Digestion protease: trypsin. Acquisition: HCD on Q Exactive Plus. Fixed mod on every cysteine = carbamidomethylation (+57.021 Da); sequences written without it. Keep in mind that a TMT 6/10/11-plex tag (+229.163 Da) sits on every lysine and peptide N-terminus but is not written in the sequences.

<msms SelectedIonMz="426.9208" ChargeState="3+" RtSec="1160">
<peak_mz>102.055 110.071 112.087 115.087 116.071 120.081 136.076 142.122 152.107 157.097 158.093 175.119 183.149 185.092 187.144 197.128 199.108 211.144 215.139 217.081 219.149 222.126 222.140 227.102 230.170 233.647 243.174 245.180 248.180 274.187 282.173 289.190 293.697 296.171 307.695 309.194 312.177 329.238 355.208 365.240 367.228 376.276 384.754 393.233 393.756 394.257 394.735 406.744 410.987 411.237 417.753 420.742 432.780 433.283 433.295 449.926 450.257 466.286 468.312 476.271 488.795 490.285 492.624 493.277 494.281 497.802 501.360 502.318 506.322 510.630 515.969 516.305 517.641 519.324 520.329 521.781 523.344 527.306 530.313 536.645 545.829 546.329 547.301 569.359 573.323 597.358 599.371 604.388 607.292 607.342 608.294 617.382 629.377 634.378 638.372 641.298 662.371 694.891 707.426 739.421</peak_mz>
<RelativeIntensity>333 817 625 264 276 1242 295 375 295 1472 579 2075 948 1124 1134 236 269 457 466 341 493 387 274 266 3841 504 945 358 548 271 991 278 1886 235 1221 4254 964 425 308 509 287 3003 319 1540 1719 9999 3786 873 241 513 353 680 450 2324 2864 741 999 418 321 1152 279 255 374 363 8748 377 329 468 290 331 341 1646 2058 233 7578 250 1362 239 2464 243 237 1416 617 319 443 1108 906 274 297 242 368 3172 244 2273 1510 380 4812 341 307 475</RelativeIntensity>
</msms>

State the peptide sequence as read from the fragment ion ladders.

Charge 3+ and m/z 426.9208 put the neutral mass of the precursor at 1277.741 Da.

y fragments, read from the C-terminus, starting with one water and one proton (19.018):
y1 376.276: +357.258 = K(+229.16)
y2 433.295: +57.019 = G
y3 520.329: +87.034 = S
y4 617.382: +97.053 = P
From the final y ion to the whole peptide (MH+): 661.37 = a gap (residues unknown)

b-ion series, N-terminus onward, starting at 1.007 (a proton):
b1 393.233: +392.226 = Y with the terminal +229.16
b2 494.281: +101.048 = T
b4 662.371: +168.090 = possibly A + P

The steps fix YT[168.090 Da]PSGK, where a mass stands for residues that they leave open.

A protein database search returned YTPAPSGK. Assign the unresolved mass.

The gap of 168.090 is PA, calculated 168.090.
The whole peptide comes to 1277.739 Da, against 1277.741 measured.

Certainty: confident
Peak identities: 136.076 immonium Y; 230.170 tag ion; 309.194 y4^2; 365.240 a1; 376.276 y1; 393.233 b1; 433.295 y2; 466.286 a2; 476.271 b2-H2O; 494.281 b2; 502.318 y3-H2O; 520.329 y3; 573.323 b3-H2O; 599.371 y4-H2O; 617.382 y4; 634.378 a4; 662.371 b4